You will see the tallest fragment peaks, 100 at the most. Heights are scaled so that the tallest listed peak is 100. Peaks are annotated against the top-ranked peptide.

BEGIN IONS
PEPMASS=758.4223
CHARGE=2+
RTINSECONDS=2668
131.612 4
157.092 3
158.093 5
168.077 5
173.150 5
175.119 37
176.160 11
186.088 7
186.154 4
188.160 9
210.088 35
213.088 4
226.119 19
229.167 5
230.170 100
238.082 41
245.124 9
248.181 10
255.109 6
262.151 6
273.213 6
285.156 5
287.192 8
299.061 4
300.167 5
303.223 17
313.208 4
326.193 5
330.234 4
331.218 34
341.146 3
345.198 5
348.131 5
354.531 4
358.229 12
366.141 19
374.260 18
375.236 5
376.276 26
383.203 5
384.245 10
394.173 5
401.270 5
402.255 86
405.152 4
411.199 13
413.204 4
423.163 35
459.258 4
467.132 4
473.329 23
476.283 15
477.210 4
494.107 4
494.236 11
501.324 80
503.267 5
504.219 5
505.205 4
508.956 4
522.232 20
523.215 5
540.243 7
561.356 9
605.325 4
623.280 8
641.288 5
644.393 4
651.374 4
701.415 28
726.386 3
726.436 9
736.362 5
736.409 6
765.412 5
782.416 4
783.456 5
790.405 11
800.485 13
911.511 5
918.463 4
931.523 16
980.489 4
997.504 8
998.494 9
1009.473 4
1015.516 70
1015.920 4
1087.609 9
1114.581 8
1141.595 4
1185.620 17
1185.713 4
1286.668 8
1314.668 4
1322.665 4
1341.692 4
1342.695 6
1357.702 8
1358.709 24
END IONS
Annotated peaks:
* 175.119 = y1
* 262.151 = y2
* 375.236 = y3
* 476.283 = y4
* 605.325 = y5
* 790.405 = y7
* 918.463 = y8
* 1015.516 = y9
* 1114.581 = y10
* 1185.620 = y11
* 331.218 = b1
* 402.255 = b2
* 501.324 = b3
* 726.436 = b5
* 783.456 = b6
* 911.511 = b7
* 1141.595 = b9
* 158.093 = y1-NH3
* 245.124 = y2-NH3
* 459.258 = y4-NH3
* 997.504 = y9-H2O
* 998.494 = y9-NH3
* 384.245 = b2-H2O
* 303.223 = a1
* 374.260 = a2
* 473.329 = a3
* 186.088 = int(QG)
* 226.119 = int(PQ)
* 411.199 = int(PQGQ)
* 540.243 = int(PQGQE)
* 641.288 = int(PQGQET)
* 230.170 = intact tag
Best hit: [+229.1629]-TAVPQGQETLSR, 99%
Molecular formula: C61[13C]4H111N18[15N]O22
Calculated mass: 1514.8256 Da
Explained intensity: 53%
Backbone bonds with an ion: 11 of 11
Taxon: Mus musculus
Residues whose order the peaks leave open: none

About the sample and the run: This sample is of Mus musculus origin. Digestion enzyme: trypsin. Recorded on Orbitrap Fusion Lumos.